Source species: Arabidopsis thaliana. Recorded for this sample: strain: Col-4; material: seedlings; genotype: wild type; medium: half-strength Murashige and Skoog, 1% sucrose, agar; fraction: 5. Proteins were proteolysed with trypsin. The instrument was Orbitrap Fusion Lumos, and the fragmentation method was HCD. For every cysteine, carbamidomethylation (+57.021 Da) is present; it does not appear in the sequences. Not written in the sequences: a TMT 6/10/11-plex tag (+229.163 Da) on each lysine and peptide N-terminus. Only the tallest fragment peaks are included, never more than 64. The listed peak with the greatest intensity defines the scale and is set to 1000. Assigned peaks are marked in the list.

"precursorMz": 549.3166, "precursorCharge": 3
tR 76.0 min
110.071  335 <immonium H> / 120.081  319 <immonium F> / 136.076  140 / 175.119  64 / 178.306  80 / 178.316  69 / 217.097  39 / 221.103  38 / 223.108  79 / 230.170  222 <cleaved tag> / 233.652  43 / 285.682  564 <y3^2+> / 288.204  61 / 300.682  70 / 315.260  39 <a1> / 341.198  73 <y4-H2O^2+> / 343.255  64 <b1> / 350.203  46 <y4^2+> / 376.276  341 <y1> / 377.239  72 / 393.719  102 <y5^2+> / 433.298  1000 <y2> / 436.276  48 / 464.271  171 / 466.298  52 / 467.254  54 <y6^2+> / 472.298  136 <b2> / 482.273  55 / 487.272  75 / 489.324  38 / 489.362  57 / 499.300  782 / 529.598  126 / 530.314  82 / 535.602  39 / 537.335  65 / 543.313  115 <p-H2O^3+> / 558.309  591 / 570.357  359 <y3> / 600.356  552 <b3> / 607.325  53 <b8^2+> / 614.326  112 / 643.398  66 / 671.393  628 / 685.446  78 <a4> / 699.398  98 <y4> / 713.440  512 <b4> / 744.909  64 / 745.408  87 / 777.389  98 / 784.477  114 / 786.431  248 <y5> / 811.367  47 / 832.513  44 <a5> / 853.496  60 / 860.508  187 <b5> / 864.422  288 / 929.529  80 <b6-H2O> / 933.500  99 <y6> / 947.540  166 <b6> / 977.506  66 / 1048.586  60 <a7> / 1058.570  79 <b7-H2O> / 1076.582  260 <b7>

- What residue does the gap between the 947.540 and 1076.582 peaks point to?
  Peak-to-peak difference 129.042; matches glutamate (E), residue mass 129.043.

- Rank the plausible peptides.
  LEQLFSEHGK - near certain
Probable second peptide in the scan: EAGALLSYDPNLR/3 at m/z 549.97, with 175.12 [y1], 288.20 [y2], 487.27 [b3], 499.30 [y4], 558.31 [b4], 614.33 [y5], 671.39 [b5], 777.39 [y6], 784.48 [b6], 864.42 [y7], 977.51 [y8]